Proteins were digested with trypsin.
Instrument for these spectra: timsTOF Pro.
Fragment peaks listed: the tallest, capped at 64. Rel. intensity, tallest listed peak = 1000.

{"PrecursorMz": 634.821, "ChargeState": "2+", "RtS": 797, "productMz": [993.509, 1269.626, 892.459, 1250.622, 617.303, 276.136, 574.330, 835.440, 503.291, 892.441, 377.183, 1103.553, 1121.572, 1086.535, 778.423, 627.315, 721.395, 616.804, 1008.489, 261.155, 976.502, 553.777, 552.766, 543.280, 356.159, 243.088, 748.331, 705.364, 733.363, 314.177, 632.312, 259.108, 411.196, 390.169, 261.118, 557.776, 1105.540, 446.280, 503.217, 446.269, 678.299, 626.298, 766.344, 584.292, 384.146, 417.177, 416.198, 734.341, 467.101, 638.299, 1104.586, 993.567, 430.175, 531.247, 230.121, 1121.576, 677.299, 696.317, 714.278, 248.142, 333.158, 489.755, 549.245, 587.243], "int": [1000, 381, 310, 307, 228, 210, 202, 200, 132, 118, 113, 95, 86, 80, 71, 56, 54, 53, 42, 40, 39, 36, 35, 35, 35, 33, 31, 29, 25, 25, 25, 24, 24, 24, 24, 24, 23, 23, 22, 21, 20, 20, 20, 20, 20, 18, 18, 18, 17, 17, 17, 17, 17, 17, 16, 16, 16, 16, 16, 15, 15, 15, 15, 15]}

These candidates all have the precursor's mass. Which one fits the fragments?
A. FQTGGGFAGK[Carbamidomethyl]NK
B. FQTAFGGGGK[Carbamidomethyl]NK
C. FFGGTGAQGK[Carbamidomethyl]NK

Answer: A

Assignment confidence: probable, 90%
Explained peaks: 993.509 y10, 892.459 y9, 276.136 b2, 574.330 y5, 835.440 y8, 503.291 y4, 377.183 b3, 1103.553 y11-H2O, 1121.572 y11, 778.423 y7, 721.395 y6, 1008.489 b10, 261.155 y2, 552.766 b11-H2O^2, 748.331 b8-H2O, 259.108 b2-NH3, 446.269 y3, 678.299 b7-NH3, 626.298 parent-NH3^2, 766.344 b8, 417.177 b4-NH3, 416.198 b4-H2O, 677.299 b7-H2O, 248.142 a2, 333.158 int(GGFA)